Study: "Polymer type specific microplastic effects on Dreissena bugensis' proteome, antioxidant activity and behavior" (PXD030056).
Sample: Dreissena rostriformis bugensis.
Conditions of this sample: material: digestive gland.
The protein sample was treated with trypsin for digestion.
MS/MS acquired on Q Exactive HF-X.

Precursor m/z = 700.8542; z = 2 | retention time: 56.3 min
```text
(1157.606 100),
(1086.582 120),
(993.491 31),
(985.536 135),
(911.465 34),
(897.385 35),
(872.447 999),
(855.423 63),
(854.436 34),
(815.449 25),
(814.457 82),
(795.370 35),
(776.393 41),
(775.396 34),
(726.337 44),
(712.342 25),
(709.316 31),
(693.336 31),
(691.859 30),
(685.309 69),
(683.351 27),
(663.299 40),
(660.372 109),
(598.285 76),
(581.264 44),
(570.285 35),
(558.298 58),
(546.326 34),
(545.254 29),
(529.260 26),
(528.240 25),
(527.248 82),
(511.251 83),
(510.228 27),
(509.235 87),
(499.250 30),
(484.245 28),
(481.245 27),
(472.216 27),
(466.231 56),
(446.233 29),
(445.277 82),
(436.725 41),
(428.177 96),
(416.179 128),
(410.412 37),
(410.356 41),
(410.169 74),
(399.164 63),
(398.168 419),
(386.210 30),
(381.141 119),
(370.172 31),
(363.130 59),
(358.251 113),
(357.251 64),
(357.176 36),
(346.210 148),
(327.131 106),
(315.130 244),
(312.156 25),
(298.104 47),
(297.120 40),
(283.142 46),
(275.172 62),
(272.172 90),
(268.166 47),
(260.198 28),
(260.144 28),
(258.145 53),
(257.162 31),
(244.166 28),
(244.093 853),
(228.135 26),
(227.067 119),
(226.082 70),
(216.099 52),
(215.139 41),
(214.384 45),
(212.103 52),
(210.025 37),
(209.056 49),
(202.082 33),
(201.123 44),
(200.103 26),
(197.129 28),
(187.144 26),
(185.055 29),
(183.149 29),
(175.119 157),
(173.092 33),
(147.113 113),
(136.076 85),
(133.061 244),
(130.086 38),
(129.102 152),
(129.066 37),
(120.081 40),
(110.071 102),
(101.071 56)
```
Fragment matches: 101.071 -> imm. Q; 129.102 -> y(1)-H2O+; 130.086 -> y(1)-NH3+; 147.113 -> y(1)+; 173.092 -> int(AT); 187.144 -> int(TL-CO); 197.129 -> int(TL-H2O); 200.103 -> int(QA); 201.123 -> int(TV); 215.139 -> int(TL); 216.099 -> a(2)+; 226.082 -> b(2)-H2O+; 227.067 -> b(2)-NH3+; 244.093 -> b(2)+; 257.162 -> y(2)-H2O+; 258.145 -> y(2)-NH3+; 275.172 -> y(2)+; 297.120 -> b(3)-H2O+; 298.104 -> b(3)-NH3+; 315.130 -> b(3)+; 327.131 -> int(PDN); 346.210 -> y(3)+; 398.168 -> b(4)-H2O+; 416.179 -> b(4)+; 428.177 -> int(PDNT); 436.725 -> y(8)++; 445.277 -> y(4)+; 511.251 -> b(5)-H2O+; 527.248 -> int(PDNTV); 529.260 -> b(5)+; 546.326 -> y(5)+; 598.285 -> int(PDNTVA); 660.372 -> y(6)+; 691.859 -> precursor-H2O++; 775.396 -> y(7)+; 854.436 -> y(8)-H2O+; 855.423 -> y(8)-NH3+; 872.447 -> y(8)+; 985.536 -> y(9)+; 1086.582 -> y(10)+; 1157.606 -> y(11)+
Proposed peptide: DQATLPDNTVAQK (confident)
PTMs: none; Theoretical neutral mass: 1399.6943 Da; Matched intensity: 63%; Bonds covered: 11 of 12; Neutral mass: 1399.694 Da; Order not shown by the fragments: D1-Q2